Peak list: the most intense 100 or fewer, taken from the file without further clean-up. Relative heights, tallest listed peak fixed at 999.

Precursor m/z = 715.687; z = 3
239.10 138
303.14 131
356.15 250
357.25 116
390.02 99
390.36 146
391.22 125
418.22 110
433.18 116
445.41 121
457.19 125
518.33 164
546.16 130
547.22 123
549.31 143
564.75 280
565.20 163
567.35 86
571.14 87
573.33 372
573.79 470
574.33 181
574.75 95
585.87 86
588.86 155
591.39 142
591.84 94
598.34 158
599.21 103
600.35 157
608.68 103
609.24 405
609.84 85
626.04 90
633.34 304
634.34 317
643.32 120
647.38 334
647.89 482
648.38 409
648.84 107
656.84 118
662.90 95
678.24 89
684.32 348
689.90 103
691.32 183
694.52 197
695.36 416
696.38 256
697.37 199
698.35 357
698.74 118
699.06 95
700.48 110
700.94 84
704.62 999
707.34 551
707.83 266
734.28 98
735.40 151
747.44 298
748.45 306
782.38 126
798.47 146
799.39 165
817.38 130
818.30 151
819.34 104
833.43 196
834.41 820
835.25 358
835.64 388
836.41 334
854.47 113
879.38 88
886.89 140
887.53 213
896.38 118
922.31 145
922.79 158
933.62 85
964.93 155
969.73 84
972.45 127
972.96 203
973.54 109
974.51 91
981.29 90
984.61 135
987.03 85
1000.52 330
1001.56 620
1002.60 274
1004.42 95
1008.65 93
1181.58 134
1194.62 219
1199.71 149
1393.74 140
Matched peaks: 303.14 [y3], 390.36 [y4], 518.33 [y5], 633.34 [y6], 747.44 [y7], 834.41 [y8], 573.33 [y11++], 981.29 [y19++], 356.15 [b4], 695.36 [b7], 1000.52 [b10], 656.84 [b13++], 817.38 [y8-NH3], 549.31 [b11++ or b6-NH3], 835.25 [y8 isotope]
Best candidate: ALGNPLETGFPTISNDQSGAR
Est. probability: 0.98
Competing matches: none
Elemental formula: C91H145N27O33
Share of listed intensity explained: 20%
Bonds covered: 10 of 20
Protein: Uncharacterized protein (AB1Y20_000749, A0AB34K9F6)
Residues: 108-128
Organism: Prymnesium parvum
Order taken from the database: A1-L2, G3-N4, P5-E7, T8-F10, P11-I13, G19-R21

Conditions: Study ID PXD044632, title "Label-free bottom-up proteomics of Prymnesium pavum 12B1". Sample from Prymnesium parvum. Protease for the digest: trypsin. MS/MS on Orbitrap Fusion, fragmentation by CID. Low-resolution MS/MS; allow 0.5 m/z on fragment masses.